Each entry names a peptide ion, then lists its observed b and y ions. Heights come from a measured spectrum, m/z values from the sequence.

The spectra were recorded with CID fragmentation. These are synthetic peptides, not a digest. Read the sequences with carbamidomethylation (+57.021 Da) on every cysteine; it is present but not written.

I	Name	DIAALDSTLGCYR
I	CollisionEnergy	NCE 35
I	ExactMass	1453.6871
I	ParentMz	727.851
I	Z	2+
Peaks
[229.1183:4] b2
[300.1554:11] b3
[338.1823:17] y2
[371.1925:24] b4
[484.2766:23] b5
[498.2129:37] y3
[542.7582:2] y9²⁺
[555.2344:100] y4
[578.2768:7] y10²⁺
[599.3035:19] b6
[613.7953:26] y11²⁺
[668.3185:29] y5
[670.3373:3] y12²⁺
[686.3356:13] b7
[769.3661:26] y6
[787.3832:16] b8
[856.3982:26] y7
[900.4673:47] b9
[957.4888:28] b10
[971.4251:47] y8
[1084.5092:26] y9
[1117.5194:18] b11
[1155.5463:11] y10
[1226.5834:4] y11
[1280.5828:7] b12

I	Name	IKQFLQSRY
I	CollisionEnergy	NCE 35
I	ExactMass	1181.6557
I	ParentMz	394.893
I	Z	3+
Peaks
[182.0812:9] y1
[213.1108:3] y3²⁺
[242.1863:9] b2
[259.1603:1] b4²⁺
[277.1401:13] y4²⁺
[315.7023:39] b5²⁺
[333.6821:12] y5²⁺
[338.1823:3] y2
[370.2449:25] b3
[379.7316:18] b6²⁺
[407.2163:1] y6²⁺
[425.2143:67] y3
[471.2456:22] y7²⁺
[501.2982:9] b8²⁺
[517.3133:15] b4
[535.2931:82] y8²⁺
[553.2729:100] y4
[630.3973:10] b5
[666.3569:1] y5

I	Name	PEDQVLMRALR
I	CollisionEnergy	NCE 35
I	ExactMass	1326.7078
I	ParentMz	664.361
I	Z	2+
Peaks
[227.1026:2] b2
[342.1296:4] b3
[359.2401:5] y3
[429.7708:1] y7²⁺
[470.1881:4] b4
[485.2448:14] b8²⁺
[493.8000:100] y8²⁺
[520.7633:2] b9²⁺
[551.3135:45] y9²⁺
[569.2566:3] b5
[577.3054:1] b10²⁺
[615.8348:3] y10²⁺
[646.3817:14] y5
[682.3406:2] b6
[759.4658:2] y6
[813.3811:2] b7
[969.4822:5] b8
[1040.5193:2] b9
[1153.6034:12] b10

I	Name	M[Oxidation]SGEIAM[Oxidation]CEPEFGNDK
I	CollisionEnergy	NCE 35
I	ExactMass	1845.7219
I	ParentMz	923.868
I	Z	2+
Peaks
[376.1827:2] y3
[421.1388:7] b4
[433.2041:14] y4
[534.2228:8] b5
[580.2725:21] y5
[605.2599:8] b6
[621.7419:2] y10²⁺
[657.2605:4] y11²⁺
[709.3151:4] y6
[713.8025:2] y12²⁺
[752.2953:10] b7
[778.3238:2] y13²⁺
[806.3679:100] y7
[850.3505:4] y15²⁺
[912.3260:9] b8
[935.4105:9] y8
[1041.3685:38] b9
[1095.4412:27] y9
[1138.4214:2] b10
[1242.4766:35] y10
[1267.4640:12] b11
[1313.5137:56] y11
[1414.5323:15] b12
[1426.5978:14] y12
[1471.5538:1] b13
[1555.6404:3] y13
[1585.5968:2] b14
[1612.6617:4] y14
[1699.6938:1] y15
[1700.6237:4] b15

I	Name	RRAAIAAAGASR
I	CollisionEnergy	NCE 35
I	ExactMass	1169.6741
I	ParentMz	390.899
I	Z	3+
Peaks
[157.1084:17] b2²⁺
[175.1190:46] y1
[192.6269:8] b3²⁺
[228.1455:26] b4²⁺
[231.1270:6] y5²⁺
[262.1510:21] y2
[266.6455:2] y6²⁺
[284.6875:24] b5²⁺
[302.1641:2] y7²⁺
[313.2095:11] b2
[320.2061:46] b6²⁺
[333.1881:34] y3
[355.7246:83] b7²⁺
[358.7061:6] y8²⁺
[419.7539:61] b9²⁺
[429.7432:1] y10²⁺
[455.2837:87] b4
[461.2467:100] y5
[498.7885:60] b11²⁺
[507.7938:62] y11²⁺
[532.2838:67] y6
[568.3678:9] b5
[603.3209:43] y7
[639.4049:7] b6
[710.4420:6] b7
[716.4050:7] y8
[787.4421:7] y9
[838.5006:2] b9
[858.4792:6] y10

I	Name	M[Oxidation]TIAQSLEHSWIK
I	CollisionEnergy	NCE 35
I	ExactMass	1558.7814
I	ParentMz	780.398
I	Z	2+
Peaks
[249.0903:11] b2
[260.1969:11] y2
[362.1744:29] b3
[433.2115:13] b4
[446.2762:18] y3
[500.2665:3] y8²⁺
[514.2475:3] b9²⁺
[533.3082:50] y4
[557.7635:3] b10²⁺
[561.2701:11] b5
[564.2958:5] y9²⁺
[599.8144:26] y10²⁺
[648.3021:16] b6
[650.8032:29] b11²⁺
[656.3564:47] y11²⁺
[670.3671:45] y5
[706.8802:11] y12²⁺
[707.3452:21] b12²⁺
[761.3862:29] b7
[799.4097:45] y6
[890.4288:11] b8
[912.4938:32] y7
[999.5258:89] y8
[1027.4877:32] b9
[1114.5198:21] b10
[1127.5844:45] y9
[1198.6215:100] y10
[1300.5990:16] b11
[1311.7056:16] y11
[1413.6831:37] b12

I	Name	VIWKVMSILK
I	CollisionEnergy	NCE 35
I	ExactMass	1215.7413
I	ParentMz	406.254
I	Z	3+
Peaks
[213.1598:9] b2
[345.7146:3] y6²⁺
[460.3130:2] y4
[502.8017:100] y8²⁺
[559.3438:7] y9²⁺
[690.4219:2] y6

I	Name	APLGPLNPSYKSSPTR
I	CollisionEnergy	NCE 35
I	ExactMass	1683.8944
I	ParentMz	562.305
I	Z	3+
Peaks
[169.0972:2] b2
[282.1812:4] b3
[338.1928:1] y6²⁺
[339.2027:6] b4
[373.2194:2] y3
[419.7245:1] y7²⁺
[460.2514:2] y4
[511.7669:8] y9²⁺
[547.2834:10] y5
[549.3395:2] b6
[568.7884:3] y10²⁺
[613.3324:1] b12²⁺
[625.3304:2] y11²⁺
[663.3824:3] b7
[673.8568:55] y12²⁺
[675.3784:11] y6
[702.3675:100] y13²⁺
[705.3748:2] b14²⁺
[758.9095:85] y14²⁺
[760.4352:12] b8
[807.4359:4] y15²⁺
[838.4418:2] y7
[847.4672:1] b9
[1010.5306:2] b10
[1022.5266:2] y9

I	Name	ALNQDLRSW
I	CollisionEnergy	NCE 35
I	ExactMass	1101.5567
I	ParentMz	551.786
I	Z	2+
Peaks
[185.1284:10] b2
[205.0972:20] y1
[292.1292:34] y2
[299.1714:6] b3
[338.6743:1] y5²⁺
[402.7036:5] y6²⁺
[406.2247:2] b7²⁺
[427.2299:12] b4
[448.2303:42] y3
[449.7407:13] b8²⁺
[459.7250:100] y7²⁺
[516.2671:11] y8²⁺
[542.2569:70] b5
[561.3143:30] y4
[655.3409:15] b6
[676.3413:44] y5
[804.3999:24] y6
[811.4421:41] b7
[898.4741:29] b8
[918.4428:38] y7

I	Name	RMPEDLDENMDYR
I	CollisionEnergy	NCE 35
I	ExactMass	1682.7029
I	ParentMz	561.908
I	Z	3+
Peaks
[169.5948:1] y2²⁺
[175.1190:8] y1
[227.1082:5] y3²⁺
[257.6258:4] b4²⁺
[288.1489:14] b2
[292.6285:4] y4²⁺
[315.1392:4] b5²⁺
[338.1823:39] y2
[349.6500:18] y5²⁺
[371.6812:26] b6²⁺
[385.2016:3] b3
[414.1713:19] y6²⁺
[429.1947:35] b7²⁺
[453.2092:75] y3
[471.6847:28] y7²⁺
[493.7160:42] b8²⁺
[514.2442:19] b4
[528.2267:16] y8²⁺
[550.7375:100] b9²⁺
[584.2497:43] y4
[585.7402:16] y9²⁺
[616.2578:58] b10²⁺
[629.2712:43] b5
[650.2615:4] y10²⁺
[673.7712:35] b11²⁺
[698.2927:59] y5
[742.3552:40] b6
[755.3029:51] b12²⁺
[764.3082:3] y12²⁺
[827.3352:19] y6
[857.3822:22] b7
[942.3622:14] y7
[986.4247:6] b8
[1100.4677:5] b9